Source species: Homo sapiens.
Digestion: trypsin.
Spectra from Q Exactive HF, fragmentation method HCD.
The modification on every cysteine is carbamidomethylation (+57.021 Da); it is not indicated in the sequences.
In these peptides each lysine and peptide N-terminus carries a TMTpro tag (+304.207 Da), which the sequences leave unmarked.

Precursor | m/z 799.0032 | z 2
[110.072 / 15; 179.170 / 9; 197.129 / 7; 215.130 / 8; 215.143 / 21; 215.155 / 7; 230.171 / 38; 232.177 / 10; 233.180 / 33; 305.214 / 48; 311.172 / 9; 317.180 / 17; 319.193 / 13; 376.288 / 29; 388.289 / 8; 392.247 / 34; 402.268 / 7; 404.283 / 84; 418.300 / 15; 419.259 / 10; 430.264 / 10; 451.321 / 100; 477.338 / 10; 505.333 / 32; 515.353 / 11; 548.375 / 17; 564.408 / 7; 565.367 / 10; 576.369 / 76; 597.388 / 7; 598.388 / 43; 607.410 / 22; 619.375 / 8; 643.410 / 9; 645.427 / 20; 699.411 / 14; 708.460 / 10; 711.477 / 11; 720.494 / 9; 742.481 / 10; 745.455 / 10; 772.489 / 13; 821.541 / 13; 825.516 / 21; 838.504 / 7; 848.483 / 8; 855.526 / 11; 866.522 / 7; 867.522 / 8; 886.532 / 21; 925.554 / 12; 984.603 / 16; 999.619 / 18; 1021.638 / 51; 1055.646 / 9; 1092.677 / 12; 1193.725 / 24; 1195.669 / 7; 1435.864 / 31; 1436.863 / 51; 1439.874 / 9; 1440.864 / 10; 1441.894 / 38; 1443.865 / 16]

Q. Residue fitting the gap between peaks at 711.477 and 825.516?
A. A residue mass of 114.043, that of asparagine (N), matches the observed gap of 114.039.

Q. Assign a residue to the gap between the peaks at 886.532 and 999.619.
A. The separation is 113.087, consistent with leucine or isoleucine (L/I) at residue mass 113.084.

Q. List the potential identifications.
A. SLAPVNIFK
Est. probability: 0.99

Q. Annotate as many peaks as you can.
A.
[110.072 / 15 none; 179.170 / 9 none; 197.129 / 7 none; 215.130 / 8 none; 215.143 / 21 none; 215.155 / 7 none; 230.171 / 38 none; 232.177 / 10 none; 233.180 / 33 none; 305.214 / 48 cleaved tag; 311.172 / 9 int(PVN); 317.180 / 17 none; 319.193 / 13 none; 376.288 / 29 none; 388.289 / 8 none; 392.247 / 34 b1; 402.268 / 7 none; 404.283 / 84 none; 418.300 / 15 none; 419.259 / 10 none; 430.264 / 10 none; 451.321 / 100 y1; 477.338 / 10 a2; 505.333 / 32 b2; 515.353 / 11 none; 548.375 / 17 a3; 564.408 / 7 none; 565.367 / 10 none; 576.369 / 76 b3; 597.388 / 7 none; 598.388 / 43 y2; 607.410 / 22 none; 619.375 / 8 none; 643.410 / 9 none; 645.427 / 20 none; 699.411 / 14 none; 708.460 / 10 none; 711.477 / 11 y3; 720.494 / 9 none; 742.481 / 10 none; 745.455 / 10 none; 772.489 / 13 b5; 821.541 / 13 none; 825.516 / 21 y4; 838.504 / 7 none; 848.483 / 8 none; 855.526 / 11 none; 866.522 / 7 none; 867.522 / 8 none; 886.532 / 21 b6; 925.554 / 12 none; 984.603 / 16 none; 999.619 / 18 b7; 1021.638 / 51 y6; 1055.646 / 9 none; 1092.677 / 12 y7; 1193.725 / 24 none; 1195.669 / 7 none; 1435.864 / 31 none; 1436.863 / 51 none; 1439.874 / 9 none; 1440.864 / 10 none; 1441.894 / 38 none; 1443.865 / 16 none]